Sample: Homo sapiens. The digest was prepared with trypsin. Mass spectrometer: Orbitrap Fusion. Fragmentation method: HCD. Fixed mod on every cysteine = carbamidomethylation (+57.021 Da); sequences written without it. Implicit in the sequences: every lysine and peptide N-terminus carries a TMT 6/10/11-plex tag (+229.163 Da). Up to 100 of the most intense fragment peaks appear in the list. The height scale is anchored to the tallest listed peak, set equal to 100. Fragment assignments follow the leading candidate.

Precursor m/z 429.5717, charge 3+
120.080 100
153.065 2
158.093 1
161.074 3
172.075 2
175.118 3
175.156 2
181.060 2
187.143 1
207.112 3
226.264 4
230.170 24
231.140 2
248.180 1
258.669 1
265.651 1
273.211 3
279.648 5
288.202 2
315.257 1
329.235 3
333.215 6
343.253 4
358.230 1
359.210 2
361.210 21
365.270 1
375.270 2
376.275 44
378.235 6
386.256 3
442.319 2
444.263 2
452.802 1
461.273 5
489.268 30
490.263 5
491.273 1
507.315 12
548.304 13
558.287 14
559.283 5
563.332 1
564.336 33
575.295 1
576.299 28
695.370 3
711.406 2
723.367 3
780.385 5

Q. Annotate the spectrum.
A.
ion	m/z
y1 +K	376.275
y2 +M	507.315
y3 +G	564.336
y4 +F	711.406
b1 +M	361.210
b2 +Q	489.268
b3 +S	576.299
b4 +F	723.367
b5 +G	780.385
b3-H2O	558.287
a1	333.215
a2	461.273
a3	548.304
a4	695.370
imm F	120.080
tag ion	230.170

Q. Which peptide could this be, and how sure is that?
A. MQSFGMK
Match confidence: 0.99

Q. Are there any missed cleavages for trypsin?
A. Missed cleavages: none.

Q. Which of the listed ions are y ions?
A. y1, y2, y3 and y4.

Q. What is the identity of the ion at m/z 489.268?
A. The peak at m/z 489.268 comes from b2, that is, the first 2 residues (MQ), charge 1+.